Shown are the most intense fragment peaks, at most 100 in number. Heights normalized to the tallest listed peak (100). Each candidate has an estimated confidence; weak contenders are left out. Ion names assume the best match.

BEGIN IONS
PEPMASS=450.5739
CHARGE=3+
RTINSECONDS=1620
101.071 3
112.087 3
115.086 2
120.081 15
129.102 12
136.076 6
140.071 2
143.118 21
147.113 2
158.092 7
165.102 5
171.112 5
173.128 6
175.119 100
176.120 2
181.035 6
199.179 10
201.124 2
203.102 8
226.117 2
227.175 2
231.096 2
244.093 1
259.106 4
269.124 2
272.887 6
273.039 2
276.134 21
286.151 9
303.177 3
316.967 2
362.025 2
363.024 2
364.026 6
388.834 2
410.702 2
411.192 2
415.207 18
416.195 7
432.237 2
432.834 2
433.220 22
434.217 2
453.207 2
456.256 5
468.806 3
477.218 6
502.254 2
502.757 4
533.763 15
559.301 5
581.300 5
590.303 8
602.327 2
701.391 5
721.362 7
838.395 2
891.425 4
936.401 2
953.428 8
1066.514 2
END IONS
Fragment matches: 175.119 (y1+ +R), 453.207 (y3+ +YD), 581.300 (y4+ +K), 838.395 (y6+ +QE), 953.428 (y7+ +D), 477.218 (y7++), 1066.514 (y8+ +L), 533.763 (y8++), 590.303 (y9++ +I), 171.112 (b2+ +AV), 158.092 (y1-NH3+), 410.702 (y6-H2O++), 411.192 (y6-NH3++), 936.401 (y7-NH3+), 143.118 (a2+), 199.179 (int(IL-CO)), 227.175 (int(IL)), 244.093 (int(DQ)), 101.071 (imm(Q)), 112.087 (imm(R-NH3)), 136.076 (imm(Y))
Possible sequences:
* AVILDQEKYDR: confident, 99%
Molecular formula: C59H96N16O20; Monoisotopic mass: 1348.6987 Da; Share of listed intensity explained: 49%; Observed mass: 1348.700 Da; Specificity: one end was not made by the enzyme

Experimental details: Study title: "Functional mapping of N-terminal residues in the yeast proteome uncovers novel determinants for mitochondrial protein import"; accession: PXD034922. The biological material was derived from Saccharomyces cerevisiae. The sample: strain: BY4741; material: cells; genotype: ARD1-protein A tagged; treatment: bait Ard1p (NatA); extract: IgG affinity purification of translating ribosomes (sel-TRAP). Protease for the digest: trypsin. Fragmentation: HCD; instrument: Q Exactive.